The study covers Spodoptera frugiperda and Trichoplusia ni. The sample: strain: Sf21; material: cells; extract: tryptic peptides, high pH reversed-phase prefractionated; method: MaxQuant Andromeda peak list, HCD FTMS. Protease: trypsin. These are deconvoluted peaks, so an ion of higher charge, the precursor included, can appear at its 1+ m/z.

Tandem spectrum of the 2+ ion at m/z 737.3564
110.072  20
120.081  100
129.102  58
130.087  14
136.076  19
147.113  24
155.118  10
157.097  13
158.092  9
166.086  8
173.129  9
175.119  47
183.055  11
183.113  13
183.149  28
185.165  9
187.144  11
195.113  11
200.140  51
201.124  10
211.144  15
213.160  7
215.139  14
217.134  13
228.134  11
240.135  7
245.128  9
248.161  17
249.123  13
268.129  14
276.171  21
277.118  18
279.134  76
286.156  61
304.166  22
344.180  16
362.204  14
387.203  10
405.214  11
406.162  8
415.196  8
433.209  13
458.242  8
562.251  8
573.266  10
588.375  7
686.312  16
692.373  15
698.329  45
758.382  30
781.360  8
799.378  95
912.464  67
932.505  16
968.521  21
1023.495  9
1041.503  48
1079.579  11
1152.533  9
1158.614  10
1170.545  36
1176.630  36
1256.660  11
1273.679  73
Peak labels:
y1	175.119
y6	698.329
y7	799.378
y8	912.464
y9	1041.503
y10	1170.545
b1	157.097
b2	304.166
b3	433.209
b4	562.251
y1-NH3	158.092
y7-H2O	781.360
y9-H2O	1023.495
y10-H2O	1152.533
b2-H2O	286.156
b3-H2O	415.196
a1	129.102
a2	276.171
a3	405.214
IT-CO internal	187.144
IT internal	215.139
TF internal	249.123
FE internal	277.118
EIT internal	344.180
FEE internal	406.162
immonium F	120.081
Likeliest peptide: [+27.9949]-KFEEITGTFSMR
Match confidence: 75%
Other contenders: K[+27.9949]FEEITGTFSMR (5%)
Positional isomers that this scan does not fully resolve.
Observed mass: 1472.698 Da